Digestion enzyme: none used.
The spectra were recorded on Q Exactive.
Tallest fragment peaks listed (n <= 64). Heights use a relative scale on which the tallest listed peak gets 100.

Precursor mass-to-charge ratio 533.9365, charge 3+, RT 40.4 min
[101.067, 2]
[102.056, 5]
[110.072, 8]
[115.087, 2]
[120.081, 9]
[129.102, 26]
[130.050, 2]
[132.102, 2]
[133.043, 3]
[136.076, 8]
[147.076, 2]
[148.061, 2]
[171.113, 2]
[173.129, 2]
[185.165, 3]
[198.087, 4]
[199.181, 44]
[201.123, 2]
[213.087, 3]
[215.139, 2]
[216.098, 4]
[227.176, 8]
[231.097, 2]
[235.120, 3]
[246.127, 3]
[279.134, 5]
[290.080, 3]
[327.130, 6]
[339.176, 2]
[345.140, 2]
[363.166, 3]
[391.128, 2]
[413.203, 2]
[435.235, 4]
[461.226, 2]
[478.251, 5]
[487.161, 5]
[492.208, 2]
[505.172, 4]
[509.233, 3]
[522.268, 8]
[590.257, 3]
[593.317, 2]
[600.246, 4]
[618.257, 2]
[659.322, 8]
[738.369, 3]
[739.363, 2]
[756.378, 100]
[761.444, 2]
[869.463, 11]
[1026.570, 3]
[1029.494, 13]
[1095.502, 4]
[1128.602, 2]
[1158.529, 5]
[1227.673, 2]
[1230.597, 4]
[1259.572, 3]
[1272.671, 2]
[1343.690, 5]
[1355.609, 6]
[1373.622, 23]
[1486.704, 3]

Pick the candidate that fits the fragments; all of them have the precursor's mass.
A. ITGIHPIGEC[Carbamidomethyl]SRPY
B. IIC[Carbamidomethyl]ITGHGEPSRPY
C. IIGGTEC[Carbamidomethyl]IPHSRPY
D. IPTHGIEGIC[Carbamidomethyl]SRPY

C; IIGGTEC[Carbamidomethyl]IPHSRPY. Matched fragment ions of the b and y series: 5 for A, 6 for B, 12 for C and 4 for D.

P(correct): 99%
Fragment annotation: 756.38 y6 | 199.18 a2 | 1373.62 y12 | 1029.49 y8 | 869.46 y7 | 659.32 y5 | 136.08 immonium Y | 110.07 immonium H | 227.18 b2 | 522.27 y4 | 1355.61 y12-H2O | 478.25 int(PHSR) | 1158.53 y9 | 279.13 y2 | 102.06 immonium E | 216.10 int(GGT) | 435.24 y3 | 198.09 int(GGT-H2O) | 1486.70 y13 | 738.37 y6-H2O | 213.09 int(TE-H2O) | 235.12 int(PH) | 133.04 immonium C(cam) | 290.08 int(EC[Carbamidomethyl]) | 1259.57 y10 | 345.14 int(GGTE) | 391.13 int(TEC[Carbamidomethyl]) | 171.11 int(IG) | 231.10 int(TE)